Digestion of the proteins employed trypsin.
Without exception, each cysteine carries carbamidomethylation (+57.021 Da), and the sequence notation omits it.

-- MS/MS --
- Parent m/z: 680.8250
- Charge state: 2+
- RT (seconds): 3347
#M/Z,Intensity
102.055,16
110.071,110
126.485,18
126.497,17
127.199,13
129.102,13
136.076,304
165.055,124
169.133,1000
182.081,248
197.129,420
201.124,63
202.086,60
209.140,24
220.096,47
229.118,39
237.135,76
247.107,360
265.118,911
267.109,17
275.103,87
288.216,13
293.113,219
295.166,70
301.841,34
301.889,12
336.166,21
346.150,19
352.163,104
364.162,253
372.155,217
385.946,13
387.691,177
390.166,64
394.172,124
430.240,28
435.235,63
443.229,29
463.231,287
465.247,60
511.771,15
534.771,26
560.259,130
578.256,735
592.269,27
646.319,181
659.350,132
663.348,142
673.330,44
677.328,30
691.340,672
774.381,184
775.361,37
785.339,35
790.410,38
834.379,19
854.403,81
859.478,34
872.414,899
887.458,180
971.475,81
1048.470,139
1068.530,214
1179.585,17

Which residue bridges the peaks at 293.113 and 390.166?
Observed difference: 97.053. Matching residue: proline (P). Residue mass: 97.053.

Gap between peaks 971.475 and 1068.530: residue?
The spacing of 97.055 matches proline (P), whose residue mass is 97.053.

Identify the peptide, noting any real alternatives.
EYPVPEHVDIY
Assignment confidence: very strong

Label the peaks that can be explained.
a2 265.12, y7 872.41, internal-PEHVD 578.26, internal-PEHVDI 691.34, immonium Y 136.08, internal-VPEH 463.23, internal-PEH 364.16, y1 182.08, b2 293.11, b3-H2O 372.16, y9 1068.53, y5 646.32, b9-H2O 1048.47, internal-PVPEHV 659.35, immonium H 110.07, internal-HVD 352.16, b2-H2O 275.10, y8 971.48, y7-H2O 854.40, y2 295.17, b3 390.17, internal-HVDI 465.25, y6 775.36, y9^2 534.77, b7-H2O 834.38, internal-PEH-H2O 346.15, a1 102.06

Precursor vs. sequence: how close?
From the calculated m/z, 680.8246, an error of +0.6 ppm follows.

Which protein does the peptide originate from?
ABC transporter domain-containing protein (SMACR_05099, A0A8S8ZWU8), residues 130 to 140.

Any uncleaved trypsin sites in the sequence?
No missed cleavages.

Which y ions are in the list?
y1, y2, y5, y6, y7, y8 and y9.